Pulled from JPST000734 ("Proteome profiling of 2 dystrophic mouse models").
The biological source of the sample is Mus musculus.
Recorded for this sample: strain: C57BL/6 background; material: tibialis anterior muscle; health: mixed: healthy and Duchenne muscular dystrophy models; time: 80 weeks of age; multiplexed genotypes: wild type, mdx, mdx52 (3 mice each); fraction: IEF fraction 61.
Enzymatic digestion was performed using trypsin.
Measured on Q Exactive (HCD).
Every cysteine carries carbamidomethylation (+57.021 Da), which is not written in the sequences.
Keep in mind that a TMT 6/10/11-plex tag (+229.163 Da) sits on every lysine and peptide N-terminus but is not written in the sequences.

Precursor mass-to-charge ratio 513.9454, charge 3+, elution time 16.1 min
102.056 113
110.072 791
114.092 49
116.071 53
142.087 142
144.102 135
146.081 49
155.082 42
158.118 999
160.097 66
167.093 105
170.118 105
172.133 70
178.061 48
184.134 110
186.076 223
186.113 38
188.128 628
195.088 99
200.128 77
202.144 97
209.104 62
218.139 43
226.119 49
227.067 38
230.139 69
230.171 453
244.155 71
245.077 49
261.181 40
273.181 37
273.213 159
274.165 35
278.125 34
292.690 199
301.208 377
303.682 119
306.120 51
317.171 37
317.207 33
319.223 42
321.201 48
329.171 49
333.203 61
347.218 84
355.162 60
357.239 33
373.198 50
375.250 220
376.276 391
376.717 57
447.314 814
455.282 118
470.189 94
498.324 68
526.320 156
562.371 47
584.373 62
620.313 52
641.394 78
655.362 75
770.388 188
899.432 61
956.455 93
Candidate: APGAEDEGHAK
ID confidence: almost certain, 99%
Modified residues: only the fixed ones
Calculated monoisotopic mass: 1538.8095 Da
Mass error: +3.2 ppm
Intensity explained: 55%
Cleavages seen: 9 of 10
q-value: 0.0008
Protein match: WD repeat-containing protein 53 (Wdr53, Q9DB94)
Protein positions: 304-314
Organism: Mus musculus
Neutral mass: 1538.814 Da
Order not fixed by the main ion series: P2-G3
Ions assigned:
102.056 113 imm. E
110.072 791 imm. H
114.092 49 ?
116.071 53 ?
142.087 142 ?
144.102 135 ?
146.081 49 ?
155.082 42 int PG
158.118 999 ?
160.097 66 ?
167.093 105 int GH-CO
170.118 105 ?
172.133 70 ?
178.061 48 ?
184.134 110 ?
186.076 223 ?
186.113 38 ?
188.128 628 ?
195.088 99 int GH
200.128 77 ?
202.144 97 ?
209.104 62 int HA
218.139 43 ?
226.119 49 int PGA
227.067 38 int ED-H2O
230.139 69 ?
230.171 453 intact tag
244.155 71 ?
245.077 49 int ED
261.181 40 ?
273.181 37 ?
273.213 159 a1
274.165 35 ?
278.125 34 ?
292.690 199 y3++
301.208 377 b1
303.682 119 ?
306.120 51 ?
317.171 37 ?
317.207 33 ?
319.223 42 ?
321.201 48 y4++
329.171 49 ?
333.203 61 ?
347.218 84 ?
355.162 60 int PGAE
357.239 33 ?
373.198 50 ?
375.250 220 ?
376.276 391 y1
376.717 57 y5-H2O++
447.314 814 y2
455.282 118 b3
470.189 94 int PGAED
498.324 68 a4
526.320 156 b4
562.371 47 ?
584.373 62 y3
620.313 52 y10++
641.394 78 y4
655.362 75 b5
770.388 188 b6
899.432 61 b7
956.455 93 b8